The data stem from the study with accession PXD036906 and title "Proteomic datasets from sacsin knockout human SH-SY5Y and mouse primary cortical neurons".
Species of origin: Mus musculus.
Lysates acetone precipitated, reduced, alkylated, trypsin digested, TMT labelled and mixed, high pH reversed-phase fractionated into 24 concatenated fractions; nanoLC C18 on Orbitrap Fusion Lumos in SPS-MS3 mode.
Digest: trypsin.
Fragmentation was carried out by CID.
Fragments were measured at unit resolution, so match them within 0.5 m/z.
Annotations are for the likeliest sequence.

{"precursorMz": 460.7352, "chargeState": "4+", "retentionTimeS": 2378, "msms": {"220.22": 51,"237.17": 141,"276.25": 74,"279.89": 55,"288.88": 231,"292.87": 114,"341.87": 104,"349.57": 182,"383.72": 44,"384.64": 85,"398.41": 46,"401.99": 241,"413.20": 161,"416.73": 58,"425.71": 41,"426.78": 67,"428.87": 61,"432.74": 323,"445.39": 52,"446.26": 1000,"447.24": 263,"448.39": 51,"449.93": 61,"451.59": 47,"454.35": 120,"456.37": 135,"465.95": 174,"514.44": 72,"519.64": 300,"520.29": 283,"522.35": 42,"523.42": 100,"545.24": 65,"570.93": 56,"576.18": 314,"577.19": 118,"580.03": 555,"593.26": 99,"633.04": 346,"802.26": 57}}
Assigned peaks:
ion	m/z
y2	276.25
y4^2+	288.88
b4^2+	341.87
b5^2+	398.41
y6^2+	401.99
y3	413.20
y10^3+	432.74
b2	446.26
b2 isotope	447.24
parent-H2O^4+	456.37
y11^3+	465.95
b7^2+	519.64
y8^2+	523.42
b3	545.24
y9-H2O^2+	570.93
y4	576.18
y4 isotope	577.19
y9^2+	580.03
b9^2+	633.04
y6	802.26
Best hit: [TMT6plex]-TDVHLENPEYHTR
Est. probability: 99%
Lower-ranked matches: none in contention
Mods: a TMT 6/10/11-plex tag on the N-terminus
Formula: C77[13C]4H123N22[15N]O26
Error: +0.2 ppm
Share of listed intensity explained: 73%
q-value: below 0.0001
Protein: GTPase-activating Rap/Ran-GAP domain-like protein 3 (Garnl3, Q3V0G7)
Protein's organism: Mus musculus
Neutral mass: 1838.912 Da
Stretches of unproven order: T1-D2, E6-N7, P8-E9, T12-R13